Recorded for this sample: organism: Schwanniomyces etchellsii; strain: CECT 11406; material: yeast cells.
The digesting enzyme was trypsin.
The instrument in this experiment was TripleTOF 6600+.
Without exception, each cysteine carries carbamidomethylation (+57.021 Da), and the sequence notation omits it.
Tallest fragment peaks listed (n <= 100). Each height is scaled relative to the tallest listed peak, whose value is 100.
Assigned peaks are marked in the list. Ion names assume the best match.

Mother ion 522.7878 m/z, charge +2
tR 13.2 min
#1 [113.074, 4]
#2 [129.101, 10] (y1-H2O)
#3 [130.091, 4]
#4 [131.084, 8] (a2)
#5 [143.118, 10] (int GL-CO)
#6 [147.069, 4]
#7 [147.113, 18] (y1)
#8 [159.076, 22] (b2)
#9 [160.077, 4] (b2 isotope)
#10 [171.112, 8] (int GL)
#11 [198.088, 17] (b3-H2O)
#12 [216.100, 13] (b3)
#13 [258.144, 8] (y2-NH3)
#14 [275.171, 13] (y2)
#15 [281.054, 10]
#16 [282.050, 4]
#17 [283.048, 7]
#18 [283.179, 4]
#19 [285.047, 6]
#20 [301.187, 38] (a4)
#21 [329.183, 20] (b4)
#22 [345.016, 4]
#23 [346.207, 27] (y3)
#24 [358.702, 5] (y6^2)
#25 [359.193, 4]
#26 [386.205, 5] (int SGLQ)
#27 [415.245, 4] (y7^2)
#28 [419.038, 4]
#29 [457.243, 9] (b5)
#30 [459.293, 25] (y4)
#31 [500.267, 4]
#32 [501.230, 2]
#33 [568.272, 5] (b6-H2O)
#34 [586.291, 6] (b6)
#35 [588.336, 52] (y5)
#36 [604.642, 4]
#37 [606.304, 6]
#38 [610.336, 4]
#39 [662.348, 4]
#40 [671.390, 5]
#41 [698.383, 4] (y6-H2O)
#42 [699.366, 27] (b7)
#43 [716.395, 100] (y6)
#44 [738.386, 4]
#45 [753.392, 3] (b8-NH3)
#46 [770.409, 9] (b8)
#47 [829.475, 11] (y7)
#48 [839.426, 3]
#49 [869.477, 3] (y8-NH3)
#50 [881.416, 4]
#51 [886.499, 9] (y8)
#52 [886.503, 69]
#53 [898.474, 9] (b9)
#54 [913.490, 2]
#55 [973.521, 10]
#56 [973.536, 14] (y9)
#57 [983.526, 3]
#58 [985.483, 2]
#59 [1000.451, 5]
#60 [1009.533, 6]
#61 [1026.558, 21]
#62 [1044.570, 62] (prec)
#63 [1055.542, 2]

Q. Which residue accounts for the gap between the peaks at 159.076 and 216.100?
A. Gap 57.024: glycine (G), residue mass 57.021.

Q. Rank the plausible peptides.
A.
1. ASGLQELAQK	high, 99%